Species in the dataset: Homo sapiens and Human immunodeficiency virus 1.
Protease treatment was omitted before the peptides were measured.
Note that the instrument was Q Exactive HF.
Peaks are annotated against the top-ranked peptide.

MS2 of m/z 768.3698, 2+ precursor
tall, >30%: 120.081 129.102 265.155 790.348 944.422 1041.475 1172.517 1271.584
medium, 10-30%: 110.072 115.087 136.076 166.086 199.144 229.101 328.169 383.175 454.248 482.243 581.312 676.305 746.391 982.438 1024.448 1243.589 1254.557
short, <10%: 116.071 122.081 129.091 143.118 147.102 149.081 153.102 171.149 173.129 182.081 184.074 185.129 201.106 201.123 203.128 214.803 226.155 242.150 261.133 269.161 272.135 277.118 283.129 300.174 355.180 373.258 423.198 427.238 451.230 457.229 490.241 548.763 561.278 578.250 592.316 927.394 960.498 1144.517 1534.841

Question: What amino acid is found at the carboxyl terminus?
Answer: The residue is phenylalanine (F).

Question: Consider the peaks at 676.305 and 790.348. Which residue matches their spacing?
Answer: Peak-to-peak difference 114.043; matches asparagine (N), residue mass 114.043.

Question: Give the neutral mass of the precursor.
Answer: 1534.725 Da [(m/z − 1.00728) × 2].

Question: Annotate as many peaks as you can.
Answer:
120.081 immonium F
166.086 y1
171.149 internal VV-28
199.144 internal VV
201.106 internal PM-28
229.101 internal PM
265.155 y2
272.135 b2
328.169 internal PMV
383.175 internal PGPM
427.238 internal PMVV
482.243 internal PGPMV
490.241 b4
561.278 b5
578.250 b11-17(2+)
581.312 internal PGPMVV
592.316 y5
676.305 b6
746.391 y7
790.348 b7
927.394 b9-17
944.422 b9
1024.448 b10-17
1041.475 b10
1144.517 a11
1172.517 b11
1243.589 a12
1254.557 b12-17
1271.584 b12

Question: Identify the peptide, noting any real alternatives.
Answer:
#1 DRAFADNPGPMVVF, 99%

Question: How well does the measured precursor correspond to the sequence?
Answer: Using the theoretical m/z of 768.3692, one obtains an error of +0.8 ppm.

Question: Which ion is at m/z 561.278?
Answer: m/z 561.278 is labelled b5, which refers to the first 5 residues (DRAFA), charge 1+.

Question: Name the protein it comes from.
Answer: Integrator complex subunit 11 (INTS11, Q5TA45, Homo sapiens), residues 309 to 322.

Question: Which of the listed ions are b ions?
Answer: b2, b4, b5, b6, b7, b9, b10, b11 and b12.